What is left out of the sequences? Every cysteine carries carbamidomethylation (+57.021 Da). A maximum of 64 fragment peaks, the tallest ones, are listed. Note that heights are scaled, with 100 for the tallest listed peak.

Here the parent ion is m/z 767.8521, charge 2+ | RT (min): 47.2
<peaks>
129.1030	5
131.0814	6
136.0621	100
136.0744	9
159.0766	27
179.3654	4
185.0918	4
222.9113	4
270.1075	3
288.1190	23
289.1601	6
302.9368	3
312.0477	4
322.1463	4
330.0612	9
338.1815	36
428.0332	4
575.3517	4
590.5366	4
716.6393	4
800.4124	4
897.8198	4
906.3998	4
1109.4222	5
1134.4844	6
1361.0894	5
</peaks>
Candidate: SAELLDNMAHDYR
How sure: 90%
Mods: none | Explained intensity: 39% | Backbone bonds with an ion: 5 of 12 | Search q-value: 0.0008 | Measured neutral mass: 1533.690 Da
Labelled peaks: 338.1815 y2, 906.3998 y7, 1134.4844 y9, 159.0766 b2, 288.1190 b3, 270.1075 b3-H2O, 131.0814 a2, 136.0744 immonium Y

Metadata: The protease used was trypsin.